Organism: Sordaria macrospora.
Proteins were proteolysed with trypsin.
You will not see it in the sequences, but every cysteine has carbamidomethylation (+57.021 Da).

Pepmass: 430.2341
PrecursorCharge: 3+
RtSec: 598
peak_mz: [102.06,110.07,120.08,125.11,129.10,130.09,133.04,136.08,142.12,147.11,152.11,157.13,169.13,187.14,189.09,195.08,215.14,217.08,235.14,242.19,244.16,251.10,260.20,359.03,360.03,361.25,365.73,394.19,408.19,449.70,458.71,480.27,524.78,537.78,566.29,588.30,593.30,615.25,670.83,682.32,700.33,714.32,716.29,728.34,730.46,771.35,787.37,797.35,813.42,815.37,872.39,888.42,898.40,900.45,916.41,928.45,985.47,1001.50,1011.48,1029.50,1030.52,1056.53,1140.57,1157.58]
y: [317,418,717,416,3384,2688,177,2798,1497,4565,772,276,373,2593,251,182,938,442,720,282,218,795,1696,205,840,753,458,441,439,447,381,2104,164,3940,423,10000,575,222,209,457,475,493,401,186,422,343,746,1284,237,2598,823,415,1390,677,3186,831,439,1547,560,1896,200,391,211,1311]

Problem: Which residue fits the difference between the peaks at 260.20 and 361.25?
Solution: Gap: 101.05 | Match: threonine (T) | Residue mass: 101.05

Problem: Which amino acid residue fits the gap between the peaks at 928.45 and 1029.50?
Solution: They sit 101.05 apart, and that matches threonine (T) (residue mass 101.05).

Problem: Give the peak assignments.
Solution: 147.11 y1 +K | 260.20 y2 +I | 361.25 y3 +T | 730.46 y6 +RNV | 365.73 y6^2 | 480.27 y8^2 +ND | 537.78 y9^2 +D | 588.30 y10^2 +T | 215.14 b2 +LT | 928.45 b8 | 1029.50 b9 +T | 129.10 y1-18 | 130.09 y1-17 | 242.19 y2-18 | 1011.48 b9-18 | 187.14 a2 | 900.45 a8 | 1001.50 a9 | 189.09 int TD-28 | 217.08 int TD

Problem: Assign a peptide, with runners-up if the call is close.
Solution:
* LTDNDRNVTIK: almost certain, 99%

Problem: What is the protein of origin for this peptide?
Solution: Clp R domain-containing protein (SMACR_08097, A0A8S8ZQW4), residues 818 to 828.

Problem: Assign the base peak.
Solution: m/z 588.30 is y10^2: the last 10 residues (TDNDRNVTIK), charge 2+.